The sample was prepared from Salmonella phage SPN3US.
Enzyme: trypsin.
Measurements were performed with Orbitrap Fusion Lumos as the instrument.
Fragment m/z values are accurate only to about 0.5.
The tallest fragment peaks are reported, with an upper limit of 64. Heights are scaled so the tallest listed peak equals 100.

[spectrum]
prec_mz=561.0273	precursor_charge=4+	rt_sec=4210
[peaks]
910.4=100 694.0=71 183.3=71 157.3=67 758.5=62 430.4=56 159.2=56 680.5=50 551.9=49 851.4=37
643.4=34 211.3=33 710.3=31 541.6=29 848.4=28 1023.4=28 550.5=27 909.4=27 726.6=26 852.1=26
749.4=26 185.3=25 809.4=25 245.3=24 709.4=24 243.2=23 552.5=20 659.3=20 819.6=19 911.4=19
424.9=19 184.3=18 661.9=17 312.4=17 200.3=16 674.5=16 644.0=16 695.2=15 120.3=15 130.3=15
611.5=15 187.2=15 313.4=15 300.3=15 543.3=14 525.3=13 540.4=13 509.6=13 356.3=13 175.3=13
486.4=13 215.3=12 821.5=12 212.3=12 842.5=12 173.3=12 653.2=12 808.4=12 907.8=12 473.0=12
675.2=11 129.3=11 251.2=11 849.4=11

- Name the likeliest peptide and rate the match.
  #1 ALQNLWETWQEM[Oxidation]HKPGTR (near certain)

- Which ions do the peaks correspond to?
  175.3 y1
430.4 y4
486.4 y8(2+)
550.5 y9(2+)
643.4 y10(2+)
694.0 y11(2+)
758.5 y12(2+)
851.4 y13(2+)
185.3 b2
540.4 b5
726.6 b6
157.3 a2 or y1-18
842.5 y7 or b13(2+)
159.2 imm. W

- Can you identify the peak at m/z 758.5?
  The peak at m/z 758.5 is the ion y12(2+), which here means the last 12 residues (ETWQEMHKPGTR), charge 2+.

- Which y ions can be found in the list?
  y1, y4, y8, y9, y10, y11, y12 and y13.

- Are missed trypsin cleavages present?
  Zero missed sites.